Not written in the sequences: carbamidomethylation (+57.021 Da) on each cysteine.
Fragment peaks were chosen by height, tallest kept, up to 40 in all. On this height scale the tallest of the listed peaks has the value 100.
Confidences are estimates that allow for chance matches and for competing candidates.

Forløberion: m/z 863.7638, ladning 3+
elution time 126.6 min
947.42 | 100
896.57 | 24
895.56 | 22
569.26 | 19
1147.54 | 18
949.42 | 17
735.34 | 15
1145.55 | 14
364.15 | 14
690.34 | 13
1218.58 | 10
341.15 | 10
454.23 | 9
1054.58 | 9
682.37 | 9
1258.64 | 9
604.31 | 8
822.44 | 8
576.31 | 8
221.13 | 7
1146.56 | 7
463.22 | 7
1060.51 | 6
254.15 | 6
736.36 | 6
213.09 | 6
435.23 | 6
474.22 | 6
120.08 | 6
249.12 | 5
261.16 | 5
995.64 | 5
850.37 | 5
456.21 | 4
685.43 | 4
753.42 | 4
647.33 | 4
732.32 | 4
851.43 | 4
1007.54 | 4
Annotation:
604.31	y6
735.34	y7
850.37	y8
947.42	y9
474.22	y9^2
1060.51	y10
1147.54	y11
1218.58	y12
249.12	b2
364.15	b3
463.22	b4
576.31	b5
690.34	b6
1145.55	b11
1258.64	b12
221.13	a2
435.23	a4
213.09	internal PD
456.21	internal PATGE
120.08	imm(F)
Sequences that fit:
1. TFDVLNPATGELLASLPDMGAAETR (99%)
Modifications: none
Backbone bonds with an ion: 14 of 24
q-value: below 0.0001
Stretches of unproven order: T1-F2, P7-E11, G20-R25

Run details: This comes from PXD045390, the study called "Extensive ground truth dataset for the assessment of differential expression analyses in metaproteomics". For digestion, trypsin was used. MS/MS on Orbitrap Exploris 480, fragmentation by HCD.